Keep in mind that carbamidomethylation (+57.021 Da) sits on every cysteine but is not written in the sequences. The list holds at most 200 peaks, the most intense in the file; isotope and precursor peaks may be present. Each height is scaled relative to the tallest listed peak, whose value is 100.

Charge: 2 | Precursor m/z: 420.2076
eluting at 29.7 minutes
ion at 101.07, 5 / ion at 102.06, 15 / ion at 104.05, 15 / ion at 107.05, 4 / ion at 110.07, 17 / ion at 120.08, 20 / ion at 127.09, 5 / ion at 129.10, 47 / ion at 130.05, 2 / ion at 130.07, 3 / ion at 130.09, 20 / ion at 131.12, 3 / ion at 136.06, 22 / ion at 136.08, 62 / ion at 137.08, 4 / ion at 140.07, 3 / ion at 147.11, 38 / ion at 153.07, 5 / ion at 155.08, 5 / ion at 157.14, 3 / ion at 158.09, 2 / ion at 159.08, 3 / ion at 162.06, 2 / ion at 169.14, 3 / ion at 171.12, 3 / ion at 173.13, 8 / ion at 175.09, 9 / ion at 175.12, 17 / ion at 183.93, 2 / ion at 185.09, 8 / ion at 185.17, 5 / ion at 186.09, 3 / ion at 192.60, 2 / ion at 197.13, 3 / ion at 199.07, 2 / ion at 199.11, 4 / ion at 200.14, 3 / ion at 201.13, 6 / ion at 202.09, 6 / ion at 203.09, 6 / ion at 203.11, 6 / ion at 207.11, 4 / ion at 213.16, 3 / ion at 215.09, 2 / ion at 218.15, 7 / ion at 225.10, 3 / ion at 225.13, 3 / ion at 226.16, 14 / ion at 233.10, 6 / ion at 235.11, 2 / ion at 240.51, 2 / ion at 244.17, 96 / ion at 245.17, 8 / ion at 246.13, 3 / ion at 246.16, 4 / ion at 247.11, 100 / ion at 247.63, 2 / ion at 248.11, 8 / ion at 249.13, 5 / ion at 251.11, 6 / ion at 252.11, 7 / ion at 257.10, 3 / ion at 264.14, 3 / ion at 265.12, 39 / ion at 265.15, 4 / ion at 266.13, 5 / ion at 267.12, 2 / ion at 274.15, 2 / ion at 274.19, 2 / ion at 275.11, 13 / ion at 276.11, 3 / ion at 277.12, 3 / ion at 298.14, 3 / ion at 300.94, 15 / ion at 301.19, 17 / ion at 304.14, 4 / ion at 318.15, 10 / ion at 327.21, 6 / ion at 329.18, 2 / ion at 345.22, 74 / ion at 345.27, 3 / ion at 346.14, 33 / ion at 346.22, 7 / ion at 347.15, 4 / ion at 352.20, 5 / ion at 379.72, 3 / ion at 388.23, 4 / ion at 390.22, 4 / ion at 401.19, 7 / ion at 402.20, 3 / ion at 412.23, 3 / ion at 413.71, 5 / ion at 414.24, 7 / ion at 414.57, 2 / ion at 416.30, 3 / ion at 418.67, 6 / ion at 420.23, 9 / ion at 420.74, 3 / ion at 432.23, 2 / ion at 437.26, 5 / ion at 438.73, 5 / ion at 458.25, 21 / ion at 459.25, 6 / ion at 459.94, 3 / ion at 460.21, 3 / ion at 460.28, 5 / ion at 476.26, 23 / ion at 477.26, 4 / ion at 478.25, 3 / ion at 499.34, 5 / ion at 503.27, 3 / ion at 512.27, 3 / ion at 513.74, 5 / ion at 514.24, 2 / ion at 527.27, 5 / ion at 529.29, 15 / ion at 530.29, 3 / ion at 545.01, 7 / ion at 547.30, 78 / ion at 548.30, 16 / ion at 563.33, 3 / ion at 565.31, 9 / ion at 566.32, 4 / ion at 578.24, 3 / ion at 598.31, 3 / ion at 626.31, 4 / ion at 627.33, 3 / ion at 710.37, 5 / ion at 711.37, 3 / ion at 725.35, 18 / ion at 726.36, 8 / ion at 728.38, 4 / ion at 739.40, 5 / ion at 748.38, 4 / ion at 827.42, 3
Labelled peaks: y1 at 147.11, y2 at 244.17, y3 at 345.22, y4 at 476.26, y5 at 547.30, y5 2+ at 274.15, y6 at 710.37, y1-H2O at 129.10, y1-NH3 at 130.09, y2-H2O at 226.16, y3-H2O at 327.21, y4-H2O at 458.25, y5-H2O at 529.29, y5-H2O 2+ at 265.15, b2-H2O at 275.11, b3-H2O at 346.14, b5-H2O at 578.24, a1 at 102.06, a2 at 265.12, internal TP-CO at 171.12, internal AM-CO at 175.09, internal TP at 199.11, internal AM at 203.09, internal MT-H2O at 215.09, internal MT at 233.10, internal AMT at 304.14, imm. M at 104.05, imm. Y at 136.08, imm. Y isotope at 137.08, y2 isotope at 245.17, a2 isotope at 266.13, b2-H2O isotope at 276.11, y3 isotope at 346.22, b3-H2O isotope at 347.15, y4-H2O isotope at 459.25, y5-H2O isotope at 530.29, y5 isotope at 548.30, y6 isotope at 711.37
Best hit: EYAMTPK
Match confidence: 99%
Alternatives: none found
Molecular formula: C37H58N8O12S
Theoretical neutral mass: 838.3895 Da
Bond coverage: 6 of 6
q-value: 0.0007
Species: Carnobacterium maltaromaticum
Neutral mass: 838.401 Da
Residues whose order the peaks leave open: none

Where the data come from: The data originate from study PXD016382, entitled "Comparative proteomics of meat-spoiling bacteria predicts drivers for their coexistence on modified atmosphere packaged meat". Sample details: material: bacterial cells; medium: meat simulation medium; time: exponential growth phase. Enzyme used for proteolysis: trypsin. Instrument: Q Exactive HF-X; fragmentation: HCD.